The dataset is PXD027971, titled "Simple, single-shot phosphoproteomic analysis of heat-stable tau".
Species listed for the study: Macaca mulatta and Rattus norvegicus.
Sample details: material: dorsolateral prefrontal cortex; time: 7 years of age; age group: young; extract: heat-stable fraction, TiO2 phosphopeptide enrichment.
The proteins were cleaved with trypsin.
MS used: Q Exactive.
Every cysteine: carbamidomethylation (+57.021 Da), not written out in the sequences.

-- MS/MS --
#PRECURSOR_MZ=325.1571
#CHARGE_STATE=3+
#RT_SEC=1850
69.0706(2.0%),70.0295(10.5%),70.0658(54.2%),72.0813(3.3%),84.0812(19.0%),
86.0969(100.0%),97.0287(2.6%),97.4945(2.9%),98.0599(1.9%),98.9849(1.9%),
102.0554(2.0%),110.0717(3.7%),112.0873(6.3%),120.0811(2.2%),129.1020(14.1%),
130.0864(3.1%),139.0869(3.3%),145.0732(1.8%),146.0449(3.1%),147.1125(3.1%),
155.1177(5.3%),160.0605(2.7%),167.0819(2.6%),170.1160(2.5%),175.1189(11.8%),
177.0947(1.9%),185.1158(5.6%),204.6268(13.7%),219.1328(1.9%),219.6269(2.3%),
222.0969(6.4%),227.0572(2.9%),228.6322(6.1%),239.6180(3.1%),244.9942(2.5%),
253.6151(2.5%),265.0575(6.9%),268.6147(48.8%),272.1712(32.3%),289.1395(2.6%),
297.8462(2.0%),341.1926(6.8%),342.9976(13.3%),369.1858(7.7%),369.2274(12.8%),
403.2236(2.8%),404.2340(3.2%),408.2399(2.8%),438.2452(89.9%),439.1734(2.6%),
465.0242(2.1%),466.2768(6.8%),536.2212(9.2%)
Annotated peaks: [(175.12, "y1"), (272.17, "y2"), (369.23, "y3"), (185.12, "y3(2+)"), (536.22, "y4"), (268.61, "y4(2+)"), (438.25, "y4-H3PO4"), (219.63, "y4-H3PO4(2+)"), (265.06, "internal S[Phospho]P"), (70.07, "immonium P"), (72.08, "immonium V"), (112.09, "immonium R-NH3")]
Putative IDs:
1. GPPSVS[Phospho]PPR, probability 55%
Measured neutral mass: 972.449 Da